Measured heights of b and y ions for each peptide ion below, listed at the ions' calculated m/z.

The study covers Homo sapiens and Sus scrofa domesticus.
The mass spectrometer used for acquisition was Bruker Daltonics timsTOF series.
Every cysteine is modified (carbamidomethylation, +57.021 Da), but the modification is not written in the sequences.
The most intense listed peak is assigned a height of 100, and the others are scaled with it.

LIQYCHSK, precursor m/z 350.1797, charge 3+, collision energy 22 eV
234.1448 69% [y2]
266.1208 57% [y4^2]
371.2037 69% [y3]
531.2344 66% [y4]
694.2977 100% [y5]
822.3563 27% [y6]

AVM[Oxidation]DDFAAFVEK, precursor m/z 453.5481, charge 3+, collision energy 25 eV
276.1554 29% [y2]
297.1683 54% [y5^2]
318.1482 61% [b3]
375.2238 67% [y3]
522.2922 79% [y4]
548.2021 93% [b5]
593.3293 100% [y5]
664.3665 38% [y6]
695.2705 78% [b6]
766.3076 16% [b7]
811.4349 30% [y7]
926.4618 33% [y8]

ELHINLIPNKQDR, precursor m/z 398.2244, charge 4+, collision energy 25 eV
243.1339 66% [b2]
290.1459 42% [y2]
330.6748 51% [y5^2]
379.2012 100% [y6^2]
380.1928 53% [b3]
418.2045 81% [y3]
493.2769 32% [b4]
546.2994 66% [y4]
607.3198 26% [b5]
660.3423 95% [y5]
720.4039 19% [b6]
757.3951 34% [y6]
833.4880 22% [b7]
983.5632 43% [y8]